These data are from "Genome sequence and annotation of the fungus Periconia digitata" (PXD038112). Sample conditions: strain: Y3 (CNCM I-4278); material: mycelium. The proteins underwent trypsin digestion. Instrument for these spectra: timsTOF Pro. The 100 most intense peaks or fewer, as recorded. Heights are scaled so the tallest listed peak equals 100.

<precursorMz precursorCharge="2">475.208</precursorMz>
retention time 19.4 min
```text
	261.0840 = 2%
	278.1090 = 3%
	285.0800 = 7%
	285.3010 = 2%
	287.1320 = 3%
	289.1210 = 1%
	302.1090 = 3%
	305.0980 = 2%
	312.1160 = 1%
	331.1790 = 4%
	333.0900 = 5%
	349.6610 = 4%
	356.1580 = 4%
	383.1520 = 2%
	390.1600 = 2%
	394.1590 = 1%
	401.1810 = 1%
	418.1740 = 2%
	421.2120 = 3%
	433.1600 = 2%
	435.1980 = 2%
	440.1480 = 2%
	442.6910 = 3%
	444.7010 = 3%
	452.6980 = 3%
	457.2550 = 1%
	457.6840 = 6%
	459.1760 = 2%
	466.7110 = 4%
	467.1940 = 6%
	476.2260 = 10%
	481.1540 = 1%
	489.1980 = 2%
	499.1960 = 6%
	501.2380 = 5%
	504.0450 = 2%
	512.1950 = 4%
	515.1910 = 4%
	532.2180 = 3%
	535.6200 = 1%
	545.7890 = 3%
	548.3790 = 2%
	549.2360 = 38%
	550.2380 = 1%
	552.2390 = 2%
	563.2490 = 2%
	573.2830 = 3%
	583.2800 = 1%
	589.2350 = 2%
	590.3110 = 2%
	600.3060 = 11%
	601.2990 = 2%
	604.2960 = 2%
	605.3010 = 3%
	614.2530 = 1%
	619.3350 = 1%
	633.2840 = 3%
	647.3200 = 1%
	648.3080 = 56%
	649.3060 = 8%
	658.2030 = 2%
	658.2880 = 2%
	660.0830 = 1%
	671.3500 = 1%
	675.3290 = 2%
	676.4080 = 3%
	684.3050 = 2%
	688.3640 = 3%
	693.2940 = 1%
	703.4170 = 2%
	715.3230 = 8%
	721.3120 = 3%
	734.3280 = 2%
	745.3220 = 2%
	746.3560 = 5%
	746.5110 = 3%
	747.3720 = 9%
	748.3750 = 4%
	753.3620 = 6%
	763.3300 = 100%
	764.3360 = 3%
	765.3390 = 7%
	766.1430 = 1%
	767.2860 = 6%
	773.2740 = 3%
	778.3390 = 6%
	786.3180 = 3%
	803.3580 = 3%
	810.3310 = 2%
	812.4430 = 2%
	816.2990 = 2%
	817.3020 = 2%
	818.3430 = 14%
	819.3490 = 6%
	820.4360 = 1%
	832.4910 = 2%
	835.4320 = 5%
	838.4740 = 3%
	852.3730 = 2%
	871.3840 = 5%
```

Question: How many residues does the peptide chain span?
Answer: Length: 7 residues.

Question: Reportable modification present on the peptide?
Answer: Nope.

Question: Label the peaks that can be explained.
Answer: 287.1320 [y2-NH3], 302.1090 [b2], 401.1810 [b3], 418.1740 [y3-NH3], 435.1980 [y3], 532.2180 [y4-NH3], 549.2360 [y4], 550.2380 [y4 M+1], 648.3080 [y5], 649.3060 [y5 M+1], 745.3220 [y6-H2O], 763.3300 [y6], 764.3360 [y6 M+1]

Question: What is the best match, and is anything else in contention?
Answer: WDVNMER, very likely, 90%

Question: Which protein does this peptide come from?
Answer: Protein phosphatase PP2A regulatory subunit B (PDIGIT_LOCUS4579, A0A9W4XK77), residues 322 to 328.

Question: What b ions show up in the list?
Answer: b2 and b3.